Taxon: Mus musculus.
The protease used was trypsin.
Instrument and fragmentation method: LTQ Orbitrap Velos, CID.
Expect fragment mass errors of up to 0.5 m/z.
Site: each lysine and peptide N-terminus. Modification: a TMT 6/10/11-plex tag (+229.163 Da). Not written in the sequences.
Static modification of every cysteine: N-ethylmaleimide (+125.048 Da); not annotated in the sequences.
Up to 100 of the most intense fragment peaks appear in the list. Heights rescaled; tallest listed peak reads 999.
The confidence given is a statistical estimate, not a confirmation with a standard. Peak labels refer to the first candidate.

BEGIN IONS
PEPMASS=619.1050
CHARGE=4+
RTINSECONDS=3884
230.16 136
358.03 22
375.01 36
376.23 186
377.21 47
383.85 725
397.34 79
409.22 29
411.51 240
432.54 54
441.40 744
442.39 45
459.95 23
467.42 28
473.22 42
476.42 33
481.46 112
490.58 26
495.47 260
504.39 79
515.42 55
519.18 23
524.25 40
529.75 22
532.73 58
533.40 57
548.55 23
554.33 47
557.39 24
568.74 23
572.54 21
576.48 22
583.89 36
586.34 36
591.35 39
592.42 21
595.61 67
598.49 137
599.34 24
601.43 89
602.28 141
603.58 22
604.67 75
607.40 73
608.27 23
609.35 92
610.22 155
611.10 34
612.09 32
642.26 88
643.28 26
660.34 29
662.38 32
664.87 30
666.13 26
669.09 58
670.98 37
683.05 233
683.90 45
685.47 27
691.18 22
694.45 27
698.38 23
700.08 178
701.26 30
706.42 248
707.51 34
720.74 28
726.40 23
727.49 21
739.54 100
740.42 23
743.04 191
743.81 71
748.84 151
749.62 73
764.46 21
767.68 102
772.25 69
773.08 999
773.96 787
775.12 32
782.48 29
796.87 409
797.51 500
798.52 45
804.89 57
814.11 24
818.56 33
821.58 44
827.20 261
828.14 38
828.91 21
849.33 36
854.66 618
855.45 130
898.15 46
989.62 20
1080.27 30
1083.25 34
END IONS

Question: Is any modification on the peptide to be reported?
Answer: None.

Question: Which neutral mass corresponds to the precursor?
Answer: In daltons, 2472.391, from (m/z − 1.00728) × 4.

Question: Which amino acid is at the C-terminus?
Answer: Lysine, symbol K.

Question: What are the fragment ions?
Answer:
441.40  y(5)++
383.85  y(4)++
854.66  b(11)++
796.87  b(10)++
827.20  y(12)++
495.47  b(5)++
411.51  b(3)++
683.05  b(8)++
743.04  y(10)++
376.23  y(1)
700.08  y(14)+++ or b(14)+++
739.54  b(9)++
609.35  b(7)++
821.58  b(3)
989.62  b(5)

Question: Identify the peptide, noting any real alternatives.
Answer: FSKPAPMFLDDSFRK
How sure: 99%

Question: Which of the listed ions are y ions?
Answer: y1, y4, y5, y10 and y12.